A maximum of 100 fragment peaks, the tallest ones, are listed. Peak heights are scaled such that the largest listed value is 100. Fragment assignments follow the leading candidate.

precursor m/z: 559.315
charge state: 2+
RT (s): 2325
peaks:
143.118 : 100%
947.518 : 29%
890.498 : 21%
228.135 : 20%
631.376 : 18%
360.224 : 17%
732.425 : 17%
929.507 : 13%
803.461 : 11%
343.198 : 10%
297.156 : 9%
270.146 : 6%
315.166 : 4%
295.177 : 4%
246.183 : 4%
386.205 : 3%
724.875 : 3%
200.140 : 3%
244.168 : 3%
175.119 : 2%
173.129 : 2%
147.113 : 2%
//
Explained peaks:
- 147.113: y1 +K
- 246.183: y2 +V
- 360.224: y3 +N
- 631.376: y6 +ASI
- 732.425: y7 +T
- 803.461: y8 +A
- 890.498: y9 +S
- 947.518: y10 +G
- 228.135: b2 +[+57.0215]-LG
- 315.166: b3 +S
- 386.205: b4 +A
- 343.198: y3-NH3
- 929.507: y10-H2O
- 297.156: b3-H2O
- 143.118: a1
- 200.140: a2
Likeliest peptide: [+57.0215]-LGSATASINVK
Confidence: 80%
Competing matches: nothing close

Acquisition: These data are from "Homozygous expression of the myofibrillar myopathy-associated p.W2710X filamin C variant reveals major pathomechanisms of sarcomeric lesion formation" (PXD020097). Taxon: Mus musculus. Protease for the digest: trypsin. These spectra were measured on Q Exactive.